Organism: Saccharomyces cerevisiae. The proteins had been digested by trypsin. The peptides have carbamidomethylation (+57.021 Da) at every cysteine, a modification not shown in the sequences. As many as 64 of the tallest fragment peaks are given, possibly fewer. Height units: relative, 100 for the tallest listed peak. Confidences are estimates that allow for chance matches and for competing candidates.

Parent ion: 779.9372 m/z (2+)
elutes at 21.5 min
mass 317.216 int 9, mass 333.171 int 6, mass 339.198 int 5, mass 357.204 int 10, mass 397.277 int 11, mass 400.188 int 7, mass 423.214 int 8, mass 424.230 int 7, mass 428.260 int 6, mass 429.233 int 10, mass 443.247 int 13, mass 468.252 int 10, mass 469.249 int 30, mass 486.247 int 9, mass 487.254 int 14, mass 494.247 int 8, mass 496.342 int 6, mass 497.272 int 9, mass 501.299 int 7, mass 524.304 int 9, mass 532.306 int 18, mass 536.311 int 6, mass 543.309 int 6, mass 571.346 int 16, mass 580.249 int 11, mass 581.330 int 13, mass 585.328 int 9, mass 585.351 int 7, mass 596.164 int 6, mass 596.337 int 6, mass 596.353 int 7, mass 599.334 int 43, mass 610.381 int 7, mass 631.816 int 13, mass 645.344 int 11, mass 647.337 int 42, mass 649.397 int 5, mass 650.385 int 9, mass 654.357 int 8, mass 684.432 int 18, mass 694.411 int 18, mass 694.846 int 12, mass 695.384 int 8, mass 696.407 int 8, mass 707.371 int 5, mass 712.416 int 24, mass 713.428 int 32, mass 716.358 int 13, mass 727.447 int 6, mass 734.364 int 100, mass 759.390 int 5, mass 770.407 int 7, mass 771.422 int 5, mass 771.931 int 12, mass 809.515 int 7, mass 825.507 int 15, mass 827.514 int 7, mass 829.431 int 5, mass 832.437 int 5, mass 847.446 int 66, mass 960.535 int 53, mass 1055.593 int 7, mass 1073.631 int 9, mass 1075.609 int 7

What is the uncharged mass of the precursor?
A neutral mass of 1557.860 Da follows from (m/z − 1.00728) × 2.

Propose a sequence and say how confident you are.
GIVSEILISDSQGLK 99%

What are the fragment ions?
y3+ (317.216), y5+ (532.306), y6+ (647.337), y7+ (734.364), y8+ (847.446), y8++ (424.230), y9+ (960.535), y10+ (1073.631), y12++ (645.344), b5+ (486.247), b6+ (599.334), b7+ (712.416), b8+ (825.507), y7-H2O+ (716.358), y8-H2O+ (829.431), y10-H2O+ (1055.593), b4-H2O+ (339.198), b5-H2O+ (468.252), b6-H2O+ (581.330), b7-H2O+ (694.411), a6+ (571.346), precursor-NH3++ (771.422), internal IVSE (429.233), internal SEIL (443.247)

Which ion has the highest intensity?
For m/z 734.364, the assignment is y7+: the last 7 residues (SDSQGLK), charge 1+.

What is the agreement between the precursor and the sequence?
The calculated m/z is 779.9380, so the error is -1.0 ppm.